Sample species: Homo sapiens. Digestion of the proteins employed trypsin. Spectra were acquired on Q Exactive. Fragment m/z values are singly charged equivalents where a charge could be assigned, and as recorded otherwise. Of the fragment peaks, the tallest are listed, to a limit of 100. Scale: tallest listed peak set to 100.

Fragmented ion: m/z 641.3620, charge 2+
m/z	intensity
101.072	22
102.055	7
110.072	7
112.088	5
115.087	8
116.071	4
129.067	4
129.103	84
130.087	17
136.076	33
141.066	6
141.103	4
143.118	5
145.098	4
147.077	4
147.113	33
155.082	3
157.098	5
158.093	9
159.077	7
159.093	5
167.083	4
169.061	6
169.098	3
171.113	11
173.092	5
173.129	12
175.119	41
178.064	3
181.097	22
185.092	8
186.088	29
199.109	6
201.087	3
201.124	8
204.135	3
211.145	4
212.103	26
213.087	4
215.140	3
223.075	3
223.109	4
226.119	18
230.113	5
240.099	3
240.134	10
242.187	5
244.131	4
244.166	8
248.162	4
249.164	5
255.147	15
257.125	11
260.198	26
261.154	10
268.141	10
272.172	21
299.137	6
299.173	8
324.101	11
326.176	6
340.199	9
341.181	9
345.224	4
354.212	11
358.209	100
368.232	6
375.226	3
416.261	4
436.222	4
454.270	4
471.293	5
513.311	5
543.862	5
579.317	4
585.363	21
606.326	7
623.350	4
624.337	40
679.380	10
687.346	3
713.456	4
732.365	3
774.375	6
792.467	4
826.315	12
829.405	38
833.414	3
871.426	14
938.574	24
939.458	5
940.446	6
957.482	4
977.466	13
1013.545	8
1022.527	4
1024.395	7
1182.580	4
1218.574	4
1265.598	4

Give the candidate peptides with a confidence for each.
- ANASPQKPLDLK	99%

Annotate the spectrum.
147.113 y1 +K; 260.198 y2 +L; 375.226 y3 +D; 585.363 y5 +PL; 713.456 y6 +K; 938.574 y8 +PQ; 513.311 y9++ +S; 186.088 b2 +AN; 257.125 b3 +A; 1022.527 b10; 129.103 y1-H2O; 130.087 y1-NH3; 242.187 y2-H2O; 169.061 b2-NH3; 240.099 b3-NH3; 158.093 a2; 101.072 Imm-Q

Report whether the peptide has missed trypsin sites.
It has none.

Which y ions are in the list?
y1, y2, y3, y5, y6, y8 and y9.

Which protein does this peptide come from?
Nuclear receptor corepressor 2 (NCOR2, Q9Y618), residues 953 to 964.